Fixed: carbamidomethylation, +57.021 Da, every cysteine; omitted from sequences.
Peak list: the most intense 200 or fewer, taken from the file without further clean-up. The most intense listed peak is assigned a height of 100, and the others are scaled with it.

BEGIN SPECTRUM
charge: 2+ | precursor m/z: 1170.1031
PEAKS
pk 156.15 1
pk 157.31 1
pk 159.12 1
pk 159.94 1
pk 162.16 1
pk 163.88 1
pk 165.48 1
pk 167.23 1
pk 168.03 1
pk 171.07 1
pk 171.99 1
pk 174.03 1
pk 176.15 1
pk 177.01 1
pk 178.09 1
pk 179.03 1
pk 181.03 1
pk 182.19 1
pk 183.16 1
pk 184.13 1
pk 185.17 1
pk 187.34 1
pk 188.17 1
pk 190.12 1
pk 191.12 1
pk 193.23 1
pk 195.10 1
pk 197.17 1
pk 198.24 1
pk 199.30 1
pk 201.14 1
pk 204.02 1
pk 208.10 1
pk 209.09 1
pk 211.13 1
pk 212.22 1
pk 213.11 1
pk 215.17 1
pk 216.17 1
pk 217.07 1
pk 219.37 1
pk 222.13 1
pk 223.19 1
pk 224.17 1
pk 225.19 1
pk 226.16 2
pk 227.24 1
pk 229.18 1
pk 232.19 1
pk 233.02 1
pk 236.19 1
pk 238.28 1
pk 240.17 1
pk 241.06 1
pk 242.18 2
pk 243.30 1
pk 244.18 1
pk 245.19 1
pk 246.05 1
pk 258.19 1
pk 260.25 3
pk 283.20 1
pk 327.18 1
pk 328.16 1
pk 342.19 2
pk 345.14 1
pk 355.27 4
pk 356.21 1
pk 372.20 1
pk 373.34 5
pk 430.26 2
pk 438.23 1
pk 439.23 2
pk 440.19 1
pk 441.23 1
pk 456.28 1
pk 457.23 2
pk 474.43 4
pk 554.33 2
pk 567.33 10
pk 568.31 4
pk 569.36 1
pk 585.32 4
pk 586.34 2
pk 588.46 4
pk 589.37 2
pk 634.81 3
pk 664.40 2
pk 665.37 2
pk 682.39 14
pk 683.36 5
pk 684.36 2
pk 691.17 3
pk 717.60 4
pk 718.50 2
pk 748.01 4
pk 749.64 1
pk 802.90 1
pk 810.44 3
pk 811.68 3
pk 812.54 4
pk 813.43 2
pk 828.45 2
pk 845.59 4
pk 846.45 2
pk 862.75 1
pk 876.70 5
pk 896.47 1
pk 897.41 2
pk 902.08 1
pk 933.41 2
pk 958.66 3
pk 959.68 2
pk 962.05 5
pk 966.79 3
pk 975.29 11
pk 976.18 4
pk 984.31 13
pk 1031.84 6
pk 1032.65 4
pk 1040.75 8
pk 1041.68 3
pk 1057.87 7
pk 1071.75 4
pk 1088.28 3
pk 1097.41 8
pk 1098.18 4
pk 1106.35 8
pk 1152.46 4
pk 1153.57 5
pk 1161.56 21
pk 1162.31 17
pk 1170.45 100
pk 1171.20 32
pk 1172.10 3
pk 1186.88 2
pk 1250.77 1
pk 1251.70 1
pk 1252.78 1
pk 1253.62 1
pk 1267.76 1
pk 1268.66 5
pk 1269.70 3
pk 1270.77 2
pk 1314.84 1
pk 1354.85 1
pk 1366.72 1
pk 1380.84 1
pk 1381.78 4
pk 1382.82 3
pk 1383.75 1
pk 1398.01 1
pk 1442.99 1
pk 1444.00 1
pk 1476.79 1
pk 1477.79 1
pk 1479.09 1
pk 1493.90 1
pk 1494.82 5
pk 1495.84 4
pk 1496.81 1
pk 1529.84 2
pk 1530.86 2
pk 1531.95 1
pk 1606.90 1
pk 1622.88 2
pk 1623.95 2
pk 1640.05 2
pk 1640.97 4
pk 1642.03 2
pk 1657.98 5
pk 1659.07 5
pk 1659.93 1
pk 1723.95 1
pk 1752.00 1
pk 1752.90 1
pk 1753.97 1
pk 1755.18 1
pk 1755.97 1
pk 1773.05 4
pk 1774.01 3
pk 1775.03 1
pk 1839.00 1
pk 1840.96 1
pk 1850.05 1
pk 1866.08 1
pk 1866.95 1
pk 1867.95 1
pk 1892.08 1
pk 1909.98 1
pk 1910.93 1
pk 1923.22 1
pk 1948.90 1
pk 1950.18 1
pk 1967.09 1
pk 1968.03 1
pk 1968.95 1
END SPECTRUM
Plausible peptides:
1) KPFGHN[+0.9840]QSQQDILQENTILK	98%
Molecular formula: C102H163N29O34 | Calculated monoisotopic mass: 2338.1917 Da | Error: -0.0 ppm | Share of listed intensity explained: 46% | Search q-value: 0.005 | Precursor neutral mass: 2338.192 Da
Annotation: p-H2O(2+) at 1161.56; b6 at 682.39; y17(2+) or b17(2+) at 984.31; y17-H2O(2+) or b17-H2O(2+) at 975.29; b5 at 567.33; b18(2+) at 1040.75; y19(2+) at 1106.35; y18(2+) at 1057.87; b6+i at 683.36; b15(2+) at 876.70; b13 at 1494.82; b10 at 1153.57; y14 at 1657.98; b11 at 1268.66; y14+i at 1659.07; y4 at 474.43; y15 at 1773.05; b12 at 1381.78; y5 at 588.46; y6 at 717.60; b13(2+) at 748.01; y9 at 1071.75; b3-H2O at 355.27; y14-NH3 at 1640.97; b13+i at 1495.84; y7 at 845.59; b5+i at 568.31; b11+i at 1269.70; b12+i at 1382.82; y8 at 958.66; y15+i at 1774.01; y2 at 260.25; b7 at 810.44; y8+i at 959.68; y14-NH3+i at 1642.03; b4 at 430.26; b14+i at 1623.95; b6-H2O at 664.40; b14 at 1622.88; y10 at 1186.88; y13+i at 1530.86; y13 at 1529.84; y6+i at 718.50; b2 at 226.16; y14-H2O at 1640.05; y7+i at 846.45; b8 at 897.41; y2-H2O at 242.18; y5+i at 589.37; y7-NH3 at 828.45; b15 at 1752.00; b13-NH3 at 1477.79; b15+i at 1752.90; b11-NH3 at 1251.70; b11-H2O at 1250.77; b3-H2O+i at 356.21; y11 at 1314.84; b16+i at 1866.95; b11-NH3+i at 1252.78; b13-H2O at 1476.79; b16 at 1866.08; y15-NH3 at 1755.97; y12 at 1442.99

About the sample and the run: Taxonomy: Homo sapiens. Conditions of this sample: strain: HEK293T; material: cells; treatment: tandem affinity purification with SFB-TLK1 bait; extract: streptavidin and S-protein affinity purified complexes. Enzyme used for proteolysis: trypsin. MS/MS acquired on Orbitrap Fusion Lumos. The fragment scans are low resolution (about ±0.5 m/z).